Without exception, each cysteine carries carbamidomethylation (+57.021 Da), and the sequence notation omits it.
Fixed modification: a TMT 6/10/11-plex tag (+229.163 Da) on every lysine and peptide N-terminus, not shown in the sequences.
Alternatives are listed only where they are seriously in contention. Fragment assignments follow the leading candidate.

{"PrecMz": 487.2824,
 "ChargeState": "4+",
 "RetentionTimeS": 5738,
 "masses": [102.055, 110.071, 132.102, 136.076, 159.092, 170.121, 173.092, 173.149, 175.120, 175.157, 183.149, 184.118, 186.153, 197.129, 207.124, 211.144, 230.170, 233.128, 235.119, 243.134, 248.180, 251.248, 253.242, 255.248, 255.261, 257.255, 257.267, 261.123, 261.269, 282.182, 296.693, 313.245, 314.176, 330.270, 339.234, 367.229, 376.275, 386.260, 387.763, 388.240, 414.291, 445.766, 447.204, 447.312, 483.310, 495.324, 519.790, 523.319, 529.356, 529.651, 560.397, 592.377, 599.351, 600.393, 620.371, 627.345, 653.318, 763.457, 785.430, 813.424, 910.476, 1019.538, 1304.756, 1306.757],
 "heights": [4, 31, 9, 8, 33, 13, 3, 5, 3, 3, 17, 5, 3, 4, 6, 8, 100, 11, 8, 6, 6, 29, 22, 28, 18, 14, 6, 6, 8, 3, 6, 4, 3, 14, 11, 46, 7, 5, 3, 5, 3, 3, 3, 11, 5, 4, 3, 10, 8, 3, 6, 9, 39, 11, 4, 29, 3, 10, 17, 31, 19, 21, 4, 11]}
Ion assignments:
y1: 132.102
b1: 367.229
b1++: 184.118
b3: 627.345
b3++: 314.176
b4: 813.424
b5: 910.476
y2-H2O: 243.134
a1: 339.234
a3: 599.351
a4: 785.430
int. PIA: 282.182
int. PYW: 447.204
int. PHK: 592.377
imm E: 102.055
imm H: 110.071
imm Y: 136.076
imm W: 159.092
tag ion: 230.170
Top candidate: HPYWPHKPIAEL
Conf.: 90%
Modified residues: only the fixed ones | Molecular formula: C89[13C]8H142N20[15N]2O20 | Precursor error: +1.3 ppm | Explained intensity: 51% | Precursor neutral mass: 1945.100 Da | Order not fixed by the main ion series: P2-Y3, H6-E11

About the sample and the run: Organism(s): Cyprinodon variegatus. Digestion: trypsin. The mass spectrometer was LTQ Orbitrap Elite.